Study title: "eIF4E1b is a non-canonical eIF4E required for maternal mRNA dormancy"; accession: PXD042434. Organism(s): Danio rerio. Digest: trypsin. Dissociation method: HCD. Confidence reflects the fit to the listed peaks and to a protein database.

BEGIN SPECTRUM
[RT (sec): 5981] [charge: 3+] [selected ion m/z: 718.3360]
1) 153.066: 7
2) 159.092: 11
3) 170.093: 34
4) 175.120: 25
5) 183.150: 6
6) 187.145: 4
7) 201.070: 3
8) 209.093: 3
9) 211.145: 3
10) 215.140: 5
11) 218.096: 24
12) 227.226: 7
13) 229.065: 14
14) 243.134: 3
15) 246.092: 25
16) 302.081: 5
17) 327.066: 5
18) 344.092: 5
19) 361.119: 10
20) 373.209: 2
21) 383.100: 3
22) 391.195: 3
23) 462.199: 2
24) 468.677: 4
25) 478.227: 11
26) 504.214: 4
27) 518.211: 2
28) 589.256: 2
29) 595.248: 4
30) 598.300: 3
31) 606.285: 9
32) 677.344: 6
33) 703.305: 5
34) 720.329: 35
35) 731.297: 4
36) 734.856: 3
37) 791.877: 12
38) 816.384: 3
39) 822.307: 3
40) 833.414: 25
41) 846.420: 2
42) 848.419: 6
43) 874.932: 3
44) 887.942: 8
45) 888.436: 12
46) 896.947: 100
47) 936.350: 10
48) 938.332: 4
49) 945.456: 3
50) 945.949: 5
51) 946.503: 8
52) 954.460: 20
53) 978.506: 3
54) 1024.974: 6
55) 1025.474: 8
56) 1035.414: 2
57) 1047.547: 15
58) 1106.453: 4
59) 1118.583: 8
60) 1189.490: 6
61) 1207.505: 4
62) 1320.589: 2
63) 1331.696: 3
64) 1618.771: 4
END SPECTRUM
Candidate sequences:
1) NMDPLNDNVATLLNQSTDR + a sodium ion in place of a proton (+21.982 Da) (site open) (very likely, 90%)
Source protein: Myosin-9 isoform X1 (myh9b, A0AC58J082)
Residues: 593-611
Species: Danio rerio
Observed mass: 2151.986 Da
Peaks accounted for:
y1 175.12
int PL-CO 183.15
int TL-CO 187.15
int PL 211.15
int TL 215.14
a2 218.10
b2-NH3 229.07
b2 246.09
b3-NH3 344.09
b3 361.12
y3 391.20
int PLND(+21.98) 462.20
y4 478.23
y5-NH3 589.26
y16+++ 598.30
y5 606.29
y6-NH3 703.31
y6 720.33
y13++ 734.86
y14++ 791.88
y7-NH3 816.38
b7 822.31
y7 833.41
y15++ 848.42
y16-H2O++ 887.94
y16-NH3++ 888.44
y16++ 896.95
b8 936.35
y17-H2O++ 945.46
y17-NH3++ 945.95
y8 946.50
y17++ 954.46
b9 1035.41
y9 1047.55
b10 1106.45
y10 1118.58
b11-H2O 1189.49
b11 1207.51
b12 1320.59
y12 1331.70